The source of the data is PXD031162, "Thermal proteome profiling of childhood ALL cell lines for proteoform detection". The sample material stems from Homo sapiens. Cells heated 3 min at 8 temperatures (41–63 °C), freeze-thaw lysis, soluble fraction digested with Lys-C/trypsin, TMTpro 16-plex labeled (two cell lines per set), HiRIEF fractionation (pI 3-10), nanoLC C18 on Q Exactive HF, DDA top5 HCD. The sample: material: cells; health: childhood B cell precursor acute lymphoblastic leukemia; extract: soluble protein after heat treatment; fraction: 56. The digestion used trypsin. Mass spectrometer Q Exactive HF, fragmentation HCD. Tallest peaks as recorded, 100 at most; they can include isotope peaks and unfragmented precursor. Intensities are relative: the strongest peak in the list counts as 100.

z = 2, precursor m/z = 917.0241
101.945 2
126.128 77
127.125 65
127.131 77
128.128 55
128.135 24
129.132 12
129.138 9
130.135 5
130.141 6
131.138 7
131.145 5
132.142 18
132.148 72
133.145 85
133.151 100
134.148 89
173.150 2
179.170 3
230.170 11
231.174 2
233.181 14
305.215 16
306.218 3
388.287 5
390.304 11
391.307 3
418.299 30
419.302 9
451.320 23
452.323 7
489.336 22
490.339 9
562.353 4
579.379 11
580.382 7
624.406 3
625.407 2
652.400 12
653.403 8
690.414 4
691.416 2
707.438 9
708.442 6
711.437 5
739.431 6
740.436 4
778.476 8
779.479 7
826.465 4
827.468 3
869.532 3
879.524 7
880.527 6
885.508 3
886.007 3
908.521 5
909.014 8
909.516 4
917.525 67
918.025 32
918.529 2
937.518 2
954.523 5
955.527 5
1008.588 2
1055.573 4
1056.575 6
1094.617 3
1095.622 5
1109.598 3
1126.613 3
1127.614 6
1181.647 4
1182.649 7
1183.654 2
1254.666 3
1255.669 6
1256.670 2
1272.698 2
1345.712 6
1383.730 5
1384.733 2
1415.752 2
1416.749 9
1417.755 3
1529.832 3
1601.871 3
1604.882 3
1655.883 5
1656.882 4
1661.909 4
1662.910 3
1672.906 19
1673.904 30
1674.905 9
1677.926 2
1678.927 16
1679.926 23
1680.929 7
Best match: (tmtpro)-LAYSSQTAQQK(tmtpro) [0.99]
Mods: a TMTpro tag on the N-terminus and a TMTpro tag on K11
Theoretical neutral mass: 1832.0289 Da
Precursor error: +2.6 ppm
Intensity explained: 73%
Cleavages seen: 10 of 10
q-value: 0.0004
Protein: Kinesin-like protein KIF13A (KIF13A, Q9H1H9)
Location: 649-659
Species: Homo sapiens
Precursor neutral mass: 1832.034 Da
Order taken from the database: none
Peak labels: 133.151 reporter ion, 134.148 reporter ion, 133.145 reporter ion, 127.131 reporter ion, 126.128 reporter ion, 132.148 reporter ion, 127.125 reporter ion, 128.128 reporter ion, 418.299 b1+, 128.135 reporter ion, 451.320 y1+, 489.336 b2+, 132.142 reporter ion, 305.215 whole tag, 652.400 b3+, 129.132 reporter ion, 579.379 y2+, 390.304 a1+, 490.339 b2+ iso1, 707.438 y3+, 419.302 b1+ iso1, 129.138 reporter ion, 778.476 y4+, 653.403 b3+ iso1, 779.479 y4+ iso1, 131.138 reporter ion, 452.323 y1+ iso1, 879.524 y5+, 580.382 y2+ iso1, 739.431 b4+, 880.527 y5+ iso1, 708.442 y3+ iso1, 130.141 reporter ion, 955.527 b6+ iso1, 954.523 b6+, 131.145 reporter ion, 130.135 reporter ion, 711.437 a4+, 740.436 b4+ iso1, 1055.573 b7+, 690.414 y3-NH3+, 1181.647 y8+, 562.353 y2-NH3+, 826.465 b5+, 624.406 a3+, 1254.666 b9+, 391.307 a1+ iso1, 1126.613 b8+, 1094.617 y7+, 827.468 b5+ iso1, 306.218 whole tag iso1, 691.416 y3-NH3+ iso1, 625.407 a3+ iso1, 1415.752 y10+